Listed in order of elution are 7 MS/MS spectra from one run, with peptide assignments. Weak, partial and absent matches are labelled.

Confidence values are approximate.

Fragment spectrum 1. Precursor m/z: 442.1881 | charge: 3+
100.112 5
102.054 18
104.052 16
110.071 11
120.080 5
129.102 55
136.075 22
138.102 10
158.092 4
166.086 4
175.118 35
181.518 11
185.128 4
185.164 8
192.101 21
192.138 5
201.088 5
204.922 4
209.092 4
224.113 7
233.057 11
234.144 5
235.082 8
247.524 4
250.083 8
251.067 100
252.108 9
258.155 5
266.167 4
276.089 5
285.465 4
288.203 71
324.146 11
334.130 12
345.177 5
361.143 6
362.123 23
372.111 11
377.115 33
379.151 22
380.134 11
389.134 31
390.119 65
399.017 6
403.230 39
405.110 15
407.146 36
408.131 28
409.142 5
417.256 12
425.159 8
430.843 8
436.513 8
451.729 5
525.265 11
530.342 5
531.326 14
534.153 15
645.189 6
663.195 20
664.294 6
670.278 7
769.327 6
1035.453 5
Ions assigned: 102.054: Imm-E | 104.052: Imm-M | 110.071: Imm-H | 158.092: y(1)-NH3 | 175.118: y(1) | 224.113: a(2) | 235.082: b(2)-NH3 | 252.108: b(2) | 266.167: y(4) 2+ | 288.203: y(2) | 377.115: a(3) | 403.230: y(3) | 405.110: b(3) | 436.513: prec-NH3 3+ | 451.729: y(7)-H2O 2+ | 531.326: y(4) | 534.153: b(4) | 645.189: b(5)-H2O | 663.195: b(5)
Putative peptide: NHEEEMKDLR and an aluminium ion in place of three protons (+23.958 Da), position not fixed by the fragments - fairly confident, 90%

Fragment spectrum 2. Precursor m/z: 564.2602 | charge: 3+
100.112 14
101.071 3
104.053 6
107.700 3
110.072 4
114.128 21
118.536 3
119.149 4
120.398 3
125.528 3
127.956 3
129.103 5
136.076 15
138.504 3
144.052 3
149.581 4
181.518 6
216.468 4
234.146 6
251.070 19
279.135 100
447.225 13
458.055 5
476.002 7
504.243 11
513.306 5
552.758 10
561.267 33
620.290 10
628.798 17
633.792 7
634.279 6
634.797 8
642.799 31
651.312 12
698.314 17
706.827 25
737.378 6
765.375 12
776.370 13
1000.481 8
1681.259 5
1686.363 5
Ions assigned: 101.071: Imm-Q | 110.072: Imm-H | 136.076: Imm-Y | 279.135: y(2) | 447.225: b(9) 2+ | 504.243: b(10) 2+ | 552.758: b(11)-NH3 2+ | 561.267: b(11) 2+ | 633.792: b(12)-H2O 2+ | 634.279: b(12)-NH3 2+ | 642.799: b(12) 2+ | 698.314: b(13)-NH3 2+ | 706.827: b(13) 2+ | 765.375: b(8)
Putative peptide: (me2)-ASRGGGNHQNNYQPY - tentative, 40%

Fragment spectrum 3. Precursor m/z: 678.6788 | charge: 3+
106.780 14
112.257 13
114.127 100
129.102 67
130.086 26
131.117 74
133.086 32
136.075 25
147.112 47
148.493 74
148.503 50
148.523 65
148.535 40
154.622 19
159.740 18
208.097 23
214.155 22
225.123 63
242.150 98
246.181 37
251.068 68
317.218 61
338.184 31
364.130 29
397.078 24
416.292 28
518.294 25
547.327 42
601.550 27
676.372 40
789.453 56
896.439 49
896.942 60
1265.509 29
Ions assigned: 129.102: y(1)-H2O | 130.086: y(1)-NH3 | 147.112: y(1) | 214.155: a(2) | 225.123: b(2)-NH3 | 242.150: b(2) | 246.181: y(2) | 317.218: y(3) | 547.327: y(5) | 676.372: y(6) | 789.453: y(7) | 896.439: y(16) 2+ | 896.942: y(16) 2+ isotope
Putative peptide: LQATDKSENEQIEMVAVK via the M+1 peak - fairly confident, 90%

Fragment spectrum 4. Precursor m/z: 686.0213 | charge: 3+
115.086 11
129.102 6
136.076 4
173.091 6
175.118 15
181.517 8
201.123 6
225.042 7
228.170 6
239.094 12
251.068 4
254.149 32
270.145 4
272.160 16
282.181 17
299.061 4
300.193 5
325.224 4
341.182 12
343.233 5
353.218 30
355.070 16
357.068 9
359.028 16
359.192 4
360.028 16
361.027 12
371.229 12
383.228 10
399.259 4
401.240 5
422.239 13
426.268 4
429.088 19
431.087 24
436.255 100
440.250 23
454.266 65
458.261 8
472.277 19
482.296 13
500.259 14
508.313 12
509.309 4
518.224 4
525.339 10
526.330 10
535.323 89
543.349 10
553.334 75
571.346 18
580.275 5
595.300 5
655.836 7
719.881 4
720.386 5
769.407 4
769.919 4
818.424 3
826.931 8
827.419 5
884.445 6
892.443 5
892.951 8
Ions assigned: 136.076: Imm-Y | 173.091: b(2) | 175.118: y(1) | 254.149: b(3)-H2O | 272.160: b(3) | 500.259: y(7) 2+ | 518.224: b(5) | 595.300: y(14) 3+ | 655.836: y(10) 2+ | 719.881: y(11) 2+ | 720.386: y(11) 2+ isotope | 769.407: y(12) 2+ | 818.424: y(6)-H2O | 826.931: y(13) 2+ | 892.443: y(14) 2+ | 892.951: y(14) 2+ isotope
Putative peptide: ATVMDVKPVDYREYGRR via the M+1 peak - fairly confident, 90%

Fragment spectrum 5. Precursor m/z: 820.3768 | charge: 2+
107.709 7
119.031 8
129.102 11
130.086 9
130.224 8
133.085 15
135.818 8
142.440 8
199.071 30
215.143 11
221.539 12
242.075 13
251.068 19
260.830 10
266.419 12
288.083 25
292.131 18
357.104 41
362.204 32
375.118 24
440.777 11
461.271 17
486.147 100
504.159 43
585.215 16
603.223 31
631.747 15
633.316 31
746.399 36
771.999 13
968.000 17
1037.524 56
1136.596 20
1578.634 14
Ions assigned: 129.102: y(1)-H2O | 130.086: y(1)-NH3 | 288.083: b(3) | 292.131: internal YQ | 357.104: b(4)-H2O | 362.204: y(3) | 375.118: b(4) | 461.271: y(4) | 486.147: b(5)-H2O | 504.159: b(5) | 585.215: b(6)-H2O | 603.223: b(6) | 633.316: y(6) | 746.399: y(7) | 1037.524: y(9) | 1136.596: y(10)
Putative peptide: (fo)-SGDSEVYQLGDVSQK - fairly confident, 85%

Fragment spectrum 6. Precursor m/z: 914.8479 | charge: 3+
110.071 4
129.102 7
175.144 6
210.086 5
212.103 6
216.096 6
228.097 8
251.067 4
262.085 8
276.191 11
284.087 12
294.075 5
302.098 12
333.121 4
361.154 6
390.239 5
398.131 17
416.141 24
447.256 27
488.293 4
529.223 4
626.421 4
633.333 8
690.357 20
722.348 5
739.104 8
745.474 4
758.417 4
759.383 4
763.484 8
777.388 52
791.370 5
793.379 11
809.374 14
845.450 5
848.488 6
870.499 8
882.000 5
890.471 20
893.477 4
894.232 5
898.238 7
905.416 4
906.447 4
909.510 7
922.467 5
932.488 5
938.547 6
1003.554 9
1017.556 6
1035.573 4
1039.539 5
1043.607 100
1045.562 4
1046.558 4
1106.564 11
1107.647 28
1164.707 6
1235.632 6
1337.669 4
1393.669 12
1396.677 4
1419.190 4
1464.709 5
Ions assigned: 284.087: b(3)-H2O | 302.098: b(3) | 398.131: b(4)-H2O | 416.141: b(4) | 529.223: b(5) | 882.000: y(16) 2+ | 938.547: y(17) 2+ | 1039.539: y(10) | 1043.607: y(19) 2+ | 1107.647: y(20) 2+
Putative peptide: (fo)-GDTNIKPILQVINIRPITTGNSPPR - doubtful, 35%

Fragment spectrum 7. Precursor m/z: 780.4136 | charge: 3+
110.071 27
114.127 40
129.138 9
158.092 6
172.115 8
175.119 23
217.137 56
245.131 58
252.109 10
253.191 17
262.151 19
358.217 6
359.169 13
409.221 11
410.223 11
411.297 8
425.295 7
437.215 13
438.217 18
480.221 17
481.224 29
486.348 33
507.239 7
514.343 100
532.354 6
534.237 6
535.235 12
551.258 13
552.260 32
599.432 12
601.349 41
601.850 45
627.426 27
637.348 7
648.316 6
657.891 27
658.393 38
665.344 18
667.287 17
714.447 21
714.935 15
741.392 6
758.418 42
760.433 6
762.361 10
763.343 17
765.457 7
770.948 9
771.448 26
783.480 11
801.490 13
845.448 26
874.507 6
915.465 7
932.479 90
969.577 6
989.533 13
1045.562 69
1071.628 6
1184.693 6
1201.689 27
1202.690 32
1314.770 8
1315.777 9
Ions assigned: no assignments
Putative peptide: unknown

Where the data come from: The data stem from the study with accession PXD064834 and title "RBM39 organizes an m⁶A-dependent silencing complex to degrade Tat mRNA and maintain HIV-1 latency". In terms of species, the sample is from Homo sapiens. The sample: strain: J-Lat 10.6 (latently HIV-1-infected Jurkat); material: cell lysate; extract: RNA pull-down eluate. Cleaved with trypsin. These are HCD spectra acquired on Orbitrap Fusion Lumos.